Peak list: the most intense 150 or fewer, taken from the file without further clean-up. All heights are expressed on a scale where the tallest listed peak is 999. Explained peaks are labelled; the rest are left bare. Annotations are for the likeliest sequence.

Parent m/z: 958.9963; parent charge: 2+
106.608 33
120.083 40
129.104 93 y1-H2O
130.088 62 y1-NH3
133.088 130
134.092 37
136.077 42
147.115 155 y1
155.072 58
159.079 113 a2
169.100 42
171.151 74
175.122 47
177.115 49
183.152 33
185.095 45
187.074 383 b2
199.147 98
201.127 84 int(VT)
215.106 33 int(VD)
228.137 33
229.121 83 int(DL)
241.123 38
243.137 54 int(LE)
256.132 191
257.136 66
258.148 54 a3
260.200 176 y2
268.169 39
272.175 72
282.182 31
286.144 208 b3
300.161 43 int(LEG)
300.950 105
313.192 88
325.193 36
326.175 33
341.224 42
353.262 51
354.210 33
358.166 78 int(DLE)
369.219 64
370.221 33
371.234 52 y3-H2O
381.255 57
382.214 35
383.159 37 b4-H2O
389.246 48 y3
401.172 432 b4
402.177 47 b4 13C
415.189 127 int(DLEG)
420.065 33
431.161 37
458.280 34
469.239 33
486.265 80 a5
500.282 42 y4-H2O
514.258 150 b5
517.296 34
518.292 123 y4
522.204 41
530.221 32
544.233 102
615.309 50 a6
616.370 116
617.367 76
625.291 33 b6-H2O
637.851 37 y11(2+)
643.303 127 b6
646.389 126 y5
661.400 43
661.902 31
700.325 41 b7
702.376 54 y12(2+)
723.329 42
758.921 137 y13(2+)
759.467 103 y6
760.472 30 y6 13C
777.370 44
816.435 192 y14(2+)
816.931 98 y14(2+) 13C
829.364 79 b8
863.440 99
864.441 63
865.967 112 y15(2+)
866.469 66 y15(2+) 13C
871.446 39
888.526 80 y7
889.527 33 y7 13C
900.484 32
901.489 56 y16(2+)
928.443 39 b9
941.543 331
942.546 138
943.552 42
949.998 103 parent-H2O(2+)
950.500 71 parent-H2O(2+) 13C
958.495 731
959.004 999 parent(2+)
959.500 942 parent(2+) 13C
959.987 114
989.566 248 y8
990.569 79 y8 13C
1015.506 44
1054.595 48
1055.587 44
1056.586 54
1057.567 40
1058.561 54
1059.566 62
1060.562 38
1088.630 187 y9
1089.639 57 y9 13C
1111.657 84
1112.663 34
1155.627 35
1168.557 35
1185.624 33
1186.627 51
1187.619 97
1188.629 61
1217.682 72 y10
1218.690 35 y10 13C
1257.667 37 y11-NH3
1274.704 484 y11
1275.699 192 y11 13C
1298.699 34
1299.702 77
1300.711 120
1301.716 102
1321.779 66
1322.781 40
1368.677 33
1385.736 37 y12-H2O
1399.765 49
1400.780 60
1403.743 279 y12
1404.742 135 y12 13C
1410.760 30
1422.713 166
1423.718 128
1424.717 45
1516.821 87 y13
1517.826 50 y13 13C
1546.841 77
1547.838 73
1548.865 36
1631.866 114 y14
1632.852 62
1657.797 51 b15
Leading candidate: DAVDLEGEVTELKEELK (prob. 0.90)
PTMs: none | Formula: C82H137N19O33 | Calculated mass: 1915.9626 Da | Backbone bonds with an ion: 16 of 16 | Protein: DNA-directed RNA polymerase subunit beta' (rpoC, P77839) | Residues: 180-196 | Organism: Brochothrix thermosphacta | Specificity: one end was not made by the enzyme | Residues the ladder does not order: none

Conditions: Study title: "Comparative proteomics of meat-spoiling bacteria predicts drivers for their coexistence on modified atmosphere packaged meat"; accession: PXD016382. Sample conditions: material: bacterial cells; medium: meat simulation medium; time: exponential growth phase. The protein sample was treated with trypsin for digestion. The instrument was Q Exactive HF-X, and the fragmentation method was HCD.